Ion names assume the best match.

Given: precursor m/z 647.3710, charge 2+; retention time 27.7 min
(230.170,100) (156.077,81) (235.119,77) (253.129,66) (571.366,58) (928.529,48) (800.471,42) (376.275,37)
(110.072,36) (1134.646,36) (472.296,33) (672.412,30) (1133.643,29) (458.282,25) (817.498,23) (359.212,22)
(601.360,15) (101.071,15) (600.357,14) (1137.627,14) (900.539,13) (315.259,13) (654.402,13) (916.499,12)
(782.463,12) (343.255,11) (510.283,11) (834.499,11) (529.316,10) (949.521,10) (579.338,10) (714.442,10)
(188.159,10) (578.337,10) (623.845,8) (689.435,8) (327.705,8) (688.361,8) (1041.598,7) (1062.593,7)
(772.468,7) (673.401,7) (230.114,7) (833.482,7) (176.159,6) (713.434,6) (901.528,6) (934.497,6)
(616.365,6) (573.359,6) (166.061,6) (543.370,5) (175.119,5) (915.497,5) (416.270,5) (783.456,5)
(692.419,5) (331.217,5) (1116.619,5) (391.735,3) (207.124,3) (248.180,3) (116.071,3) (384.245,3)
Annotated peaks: 101.071 = Imm-Q | 110.072 = Imm-H | 156.077 = y1 | 230.114 = internal-TQ | 230.170 = cleaved tag | 235.119 = y2-H2O | 253.129 = y2 | 331.217 = a1 | 359.212 = b1 | 472.296 = b2 | 543.370 = a3 | 571.366 = b3 | 654.402 = b4-H2O | 672.412 = b4 | 782.463 = b5-H2O | 800.471 = b5 | 900.539 = a6 | 928.529 = b6
Putative peptide: (tmt)-ELVTQQLPH
Reliability: 99%
Alternatives: n/a
Mods: a TMT 6/10/11-plex tag on the N-terminus | Formula: C55[13C]4H97N14[15N]O17 | Monoisotopic mass: 1292.7291 Da | Error: -1.3 ppm | Protein match: Protein S100-A13 (S100A13, Q99584) | Position in protein: 40-48 | Taxon: Homo sapiens | Residues the ladder does not order: none

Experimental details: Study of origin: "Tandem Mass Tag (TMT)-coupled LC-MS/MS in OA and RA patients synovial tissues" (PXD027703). Organism of origin: Homo sapiens. Recorded for this sample: run type: fraction series; material: synovial tissue; mixed groups: rheumatoid arthritis pools and osteoarthritis pools; extract: high pH reversed-phase peptide fraction. Protease: trypsin. Mass spectrometer Q Exactive, fragmentation HCD.